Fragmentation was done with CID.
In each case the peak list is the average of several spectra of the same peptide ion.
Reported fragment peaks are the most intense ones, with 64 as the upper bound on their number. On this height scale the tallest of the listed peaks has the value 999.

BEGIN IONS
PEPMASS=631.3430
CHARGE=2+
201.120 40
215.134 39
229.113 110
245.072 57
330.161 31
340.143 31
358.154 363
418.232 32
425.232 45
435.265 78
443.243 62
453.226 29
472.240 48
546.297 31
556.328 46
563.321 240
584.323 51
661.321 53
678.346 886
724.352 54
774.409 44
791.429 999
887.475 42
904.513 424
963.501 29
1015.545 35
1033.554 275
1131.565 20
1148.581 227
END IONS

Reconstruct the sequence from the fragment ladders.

Converting the precursor at m/z 631.3430 (2+) to neutral mass gives 1260.671 Da.

The y series is read from the C-terminus and starts from water plus a proton (19.018):
y? 435.265: +416.247 = residues left unassigned
y? 563.321: +128.056 = Q
y? 678.346: +115.025 = D
y? 791.429: +113.083 = L/I
y? 904.513: +113.084 = L/I
y? 1033.554: +129.041 = E
y? 1148.581: +115.027 = D
Going from the last y ion to the whole peptide (MH+): 113.10 = L/I

The b series is read from the N-terminus and starts from a proton (1.007):
b2 229.113: +228.106 = a gap that could be D + L/I, or E + V, or M + P, or N + N
b3 358.154: +129.041 = E
b5 584.323: +226.169 = a mass that would fit L/I + L/I

Combined: LDELLDQ(416.247 Da). These steps give only the mass of each gap. Leu and Ile weigh the same, so both are written L.

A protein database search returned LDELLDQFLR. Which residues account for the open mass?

416.247 Da is FLR, whose residues add up to 416.254.
Peptide mass: 1260.671 Da (calculated).

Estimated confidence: almost certain, 99%
Assignments:
435.265	y3
563.321	y4
678.346	y5
791.429	y6
904.513	y7
1033.554	y8
1148.581	y9
229.113	b2
358.154	b3
584.323	b5
546.297	y4-NH3
661.321	y5-NH3
774.409	y6-NH3
887.475	y7-NH3
1015.545	y8-H2O
1131.565	y9-NH3
340.143	b3-H2O
453.226	b4-H2O
201.120	a2
330.161	a3
556.328	a5
245.072	DE internal